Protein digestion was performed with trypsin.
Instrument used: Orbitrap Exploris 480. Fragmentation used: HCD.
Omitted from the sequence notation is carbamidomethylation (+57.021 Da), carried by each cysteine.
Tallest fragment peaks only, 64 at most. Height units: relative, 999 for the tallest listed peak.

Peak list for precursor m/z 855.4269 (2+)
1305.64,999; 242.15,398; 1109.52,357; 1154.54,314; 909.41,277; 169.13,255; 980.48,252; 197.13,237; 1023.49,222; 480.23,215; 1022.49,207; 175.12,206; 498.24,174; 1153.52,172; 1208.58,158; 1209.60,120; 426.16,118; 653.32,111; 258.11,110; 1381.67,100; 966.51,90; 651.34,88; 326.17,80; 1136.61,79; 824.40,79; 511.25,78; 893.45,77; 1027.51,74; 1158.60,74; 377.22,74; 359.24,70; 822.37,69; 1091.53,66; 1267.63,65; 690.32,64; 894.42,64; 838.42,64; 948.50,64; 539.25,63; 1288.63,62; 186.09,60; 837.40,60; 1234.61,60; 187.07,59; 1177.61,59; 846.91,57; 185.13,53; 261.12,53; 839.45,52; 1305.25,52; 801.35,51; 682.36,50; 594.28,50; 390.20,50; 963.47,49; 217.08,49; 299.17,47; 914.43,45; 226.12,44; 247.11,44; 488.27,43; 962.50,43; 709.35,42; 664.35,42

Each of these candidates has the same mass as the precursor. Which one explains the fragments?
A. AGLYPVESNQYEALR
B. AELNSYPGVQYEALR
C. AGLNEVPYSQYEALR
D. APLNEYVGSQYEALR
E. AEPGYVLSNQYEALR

A, i.e. AGLYPVESNQYEALR.

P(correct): 99%
Fragment annotation:
175.12  y1
242.15  b3
326.17  int. PVE
359.24  y3
488.27  y4
651.34  y5
653.32  y11^2+
846.91  p-17^2+
893.45  y7
914.43  b9-17
980.48  y8
1109.52  y9
1208.58  y10
1305.64  y11